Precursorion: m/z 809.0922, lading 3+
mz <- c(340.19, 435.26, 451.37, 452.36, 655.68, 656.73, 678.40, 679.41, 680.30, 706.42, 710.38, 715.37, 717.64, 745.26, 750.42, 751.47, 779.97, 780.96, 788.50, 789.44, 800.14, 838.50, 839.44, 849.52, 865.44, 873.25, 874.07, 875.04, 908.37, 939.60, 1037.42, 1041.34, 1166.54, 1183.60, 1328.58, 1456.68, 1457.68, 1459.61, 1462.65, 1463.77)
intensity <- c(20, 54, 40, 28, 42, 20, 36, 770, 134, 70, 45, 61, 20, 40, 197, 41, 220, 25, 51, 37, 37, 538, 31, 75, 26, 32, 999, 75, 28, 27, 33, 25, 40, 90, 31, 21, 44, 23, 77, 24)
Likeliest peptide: [TMTpro]-YDVETETWTFVAPMK[TMTpro], probability 90%
PTMs: a TMTpro tag on the N-terminus and a TMTpro tag on K15; Elemental formula: C100[13C]14H171N19[15N]4O32S; Precursor mass error: +0.6 ppm; Intensity explained: 76%; Backbone bonds with an ion: 7 of 14; Source protein: Kelch-like ECH-associated protein 1 (KEAP1, Q14145); Residues: 537-551; Organism: Homo sapiens; Stretches of unproven order: Y1-E6, T7-W8, P13-M14
Assignments:
y1	451.37
y3	679.41
y3++	340.19
y4	750.42
y5	849.52
b6	1041.34
b8	1328.58
b9++	715.37
b11++	838.50
b12++	874.07
b9-H2O++	706.42
b10-H2O++	779.97
y3 M+1	680.30
y4 M+1	751.47

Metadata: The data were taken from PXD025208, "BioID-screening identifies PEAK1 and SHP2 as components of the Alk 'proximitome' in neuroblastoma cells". Organism(s): Homo sapiens. Protease: trypsin. Spectra were acquired by CID fragmentation; the instrument was Orbitrap Fusion Lumos. Expect fragment mass errors of up to 0.5 m/z.